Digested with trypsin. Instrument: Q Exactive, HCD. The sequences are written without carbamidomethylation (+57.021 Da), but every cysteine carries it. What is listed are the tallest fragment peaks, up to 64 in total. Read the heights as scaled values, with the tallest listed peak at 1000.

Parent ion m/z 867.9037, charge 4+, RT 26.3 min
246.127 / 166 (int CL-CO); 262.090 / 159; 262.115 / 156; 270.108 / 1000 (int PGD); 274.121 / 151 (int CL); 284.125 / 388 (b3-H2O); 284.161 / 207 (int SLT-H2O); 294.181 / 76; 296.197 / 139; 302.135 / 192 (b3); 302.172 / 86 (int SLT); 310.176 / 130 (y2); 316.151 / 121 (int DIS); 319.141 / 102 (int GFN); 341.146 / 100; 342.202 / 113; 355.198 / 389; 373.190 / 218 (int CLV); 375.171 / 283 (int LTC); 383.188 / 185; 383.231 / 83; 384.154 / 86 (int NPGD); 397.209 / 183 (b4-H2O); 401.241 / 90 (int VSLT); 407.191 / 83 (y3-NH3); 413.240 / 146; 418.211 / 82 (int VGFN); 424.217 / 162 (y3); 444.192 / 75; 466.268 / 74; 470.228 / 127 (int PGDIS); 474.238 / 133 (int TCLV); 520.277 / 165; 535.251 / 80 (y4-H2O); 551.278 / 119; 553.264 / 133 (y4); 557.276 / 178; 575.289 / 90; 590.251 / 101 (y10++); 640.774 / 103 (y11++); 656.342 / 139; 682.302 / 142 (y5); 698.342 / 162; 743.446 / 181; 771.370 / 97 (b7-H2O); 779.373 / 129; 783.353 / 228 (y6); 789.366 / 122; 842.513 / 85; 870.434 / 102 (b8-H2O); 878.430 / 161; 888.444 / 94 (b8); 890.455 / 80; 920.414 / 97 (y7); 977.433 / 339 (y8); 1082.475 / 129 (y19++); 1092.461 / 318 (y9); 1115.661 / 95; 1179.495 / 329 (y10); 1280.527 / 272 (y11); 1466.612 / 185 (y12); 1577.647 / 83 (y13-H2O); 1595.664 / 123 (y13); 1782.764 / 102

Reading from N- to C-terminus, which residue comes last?
The residue is lysine (K).

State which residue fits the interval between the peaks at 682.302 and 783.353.
The gap comes to 101.051. The residue that fits is threonine (T), residue mass 101.048.

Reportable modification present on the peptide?
Yes, it has deamidation on N23.

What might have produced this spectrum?
* DVSLTCLVVGFNPGDISVEWTSN(deam)GHTEENYK	high, 99%

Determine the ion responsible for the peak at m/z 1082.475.
For m/z 1082.475, the assignment is y19++: the last 19 residues (PGDISVEWTSNGHTEENYK), charge 2+.